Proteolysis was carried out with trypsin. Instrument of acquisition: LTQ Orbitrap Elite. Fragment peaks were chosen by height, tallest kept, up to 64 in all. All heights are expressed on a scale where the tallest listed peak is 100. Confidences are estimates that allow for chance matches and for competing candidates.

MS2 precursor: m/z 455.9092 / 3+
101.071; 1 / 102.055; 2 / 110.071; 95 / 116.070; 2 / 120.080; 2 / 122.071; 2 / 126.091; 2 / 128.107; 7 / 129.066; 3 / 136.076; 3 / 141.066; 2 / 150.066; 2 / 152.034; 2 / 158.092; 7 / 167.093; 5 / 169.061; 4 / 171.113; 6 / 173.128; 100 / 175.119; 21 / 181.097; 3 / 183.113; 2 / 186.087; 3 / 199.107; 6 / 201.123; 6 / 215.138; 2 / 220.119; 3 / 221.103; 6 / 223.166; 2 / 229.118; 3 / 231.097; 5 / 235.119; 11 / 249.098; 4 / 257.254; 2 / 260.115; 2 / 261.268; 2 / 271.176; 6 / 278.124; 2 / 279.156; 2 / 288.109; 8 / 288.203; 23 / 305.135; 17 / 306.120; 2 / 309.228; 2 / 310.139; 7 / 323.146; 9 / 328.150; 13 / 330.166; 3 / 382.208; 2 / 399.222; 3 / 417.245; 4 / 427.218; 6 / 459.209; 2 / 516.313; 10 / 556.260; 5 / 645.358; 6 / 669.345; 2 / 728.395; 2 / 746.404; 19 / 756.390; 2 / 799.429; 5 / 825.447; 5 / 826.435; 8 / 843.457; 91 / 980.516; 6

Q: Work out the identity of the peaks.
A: imm Q = 101.071; imm E = 102.055; imm H = 110.071; y1-NH3 = 158.092; LG internal = 171.113; a2 = 173.128; y1 = 175.119; PT-H2O internal = 181.097; b2-H2O = 183.113; GQ internal = 186.087; PT internal = 199.107; b2 = 201.123; EV internal = 229.118; TE internal = 231.097; HP internal = 235.119; y2-NH3 = 271.176; y2 = 288.203; PTE-H2O internal = 310.139; GQH internal = 323.146; PTE internal = 328.150; TEV internal = 330.166; y3 = 417.245; PTEV internal = 427.218; TEVE internal = 459.209; y4 = 516.313; PTEVE internal = 556.260; y5 = 645.358; PTEVEL internal = 669.345; y6-H2O = 728.395; y6 = 746.404; y7-H2O = 825.447; y7-NH3 = 826.435; y7 = 843.457; y8 = 980.516

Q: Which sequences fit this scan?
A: SLGQHPTEVELR
ID confidence: 99%
Other possibilities: -

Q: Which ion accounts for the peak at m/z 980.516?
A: That peak, m/z 980.516, is y8: the last 8 residues (HPTEVELR), charge 1+.

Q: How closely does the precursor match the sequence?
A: The calculated m/z equals 455.9089; accordingly, the error equals +0.7 ppm.